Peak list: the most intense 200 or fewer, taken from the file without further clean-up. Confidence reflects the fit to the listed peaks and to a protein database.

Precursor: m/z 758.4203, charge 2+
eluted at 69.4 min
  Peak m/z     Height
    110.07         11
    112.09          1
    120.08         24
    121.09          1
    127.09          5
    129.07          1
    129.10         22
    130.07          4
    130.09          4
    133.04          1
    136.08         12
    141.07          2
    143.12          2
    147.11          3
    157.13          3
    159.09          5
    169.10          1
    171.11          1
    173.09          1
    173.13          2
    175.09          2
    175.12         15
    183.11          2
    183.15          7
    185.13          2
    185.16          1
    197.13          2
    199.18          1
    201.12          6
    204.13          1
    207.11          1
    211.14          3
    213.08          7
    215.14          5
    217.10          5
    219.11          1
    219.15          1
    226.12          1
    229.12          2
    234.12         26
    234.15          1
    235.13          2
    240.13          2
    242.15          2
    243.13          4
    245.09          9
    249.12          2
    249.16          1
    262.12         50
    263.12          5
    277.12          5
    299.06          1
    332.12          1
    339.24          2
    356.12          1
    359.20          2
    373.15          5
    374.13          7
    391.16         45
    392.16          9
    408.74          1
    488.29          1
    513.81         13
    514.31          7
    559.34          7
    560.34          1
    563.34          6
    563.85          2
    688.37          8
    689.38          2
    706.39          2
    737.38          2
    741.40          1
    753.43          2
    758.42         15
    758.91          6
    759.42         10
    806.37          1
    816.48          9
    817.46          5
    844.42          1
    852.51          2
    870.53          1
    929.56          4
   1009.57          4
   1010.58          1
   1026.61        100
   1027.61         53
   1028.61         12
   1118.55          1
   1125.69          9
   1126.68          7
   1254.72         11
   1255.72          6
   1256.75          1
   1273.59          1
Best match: NFEVPIKEWVVR - near certain, 99%
Elemental formula: C72H110N18O18
Intensity explained: 78%
Backbone bonds with an ion: 8 of 11
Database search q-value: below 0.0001
Species: Dreissena polymorpha
Precursor neutral mass: 1514.826 Da
Order taken from the database: N1-F2, W9-V11
Peak identities: 1026.61 [y8]; 1027.61 [y8 M+1]; 262.12 [b2]; 391.16 [b3]; 234.12 [a2]; 120.08 [Imm-F]; 758.42 [parent^2]; 175.12 [y1]; 513.81 [y8^2]; 1028.61 [y8 M+2]; 1254.72 [y10]; 759.42 [parent^2 M+2]; 245.09 [b2-NH3]; 1125.69 [y9]; 816.48 [y6]; 392.16 [b3 M+1]; 688.37 [y5]; 183.15 [PI-CO internal]; 514.31 [y8^2 M+1]; 559.34 [y4]; 374.13 [b3-NH3]; 201.12 [EV-CO internal]; 563.34 [y9^2]; 1255.72 [y10 M+1]; 758.91 [parent^2 M+1]; 159.09 [Imm-W]; 277.12 [FE internal]; 263.12 [b2 M+1]; 373.15 [b3-H2O]; 929.56 [y7]; 1009.57 [y8-NH3]; 211.14 [PI internal]; 563.85 [y9^2 M+1]; 339.24 [PIK internal]; 753.43 [PIKEWV internal]; 235.13 [a2 M+1]; 229.12 [EV internal]; 249.12 [FE-CO internal]; 689.38 [y5 M+1]; 197.13 [VP internal]; 408.74 [y6^2]; 1010.58 [y8-NH3 M+1]; 560.34 [y4 M+1]; 121.09 [Imm-F M+1]; 112.09 [Imm-R-NH3]

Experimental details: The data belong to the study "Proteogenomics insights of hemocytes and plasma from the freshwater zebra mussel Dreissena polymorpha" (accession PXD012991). Origin (species): Dreissena polymorpha. Digestion: trypsin. MS instrument: Q Exactive.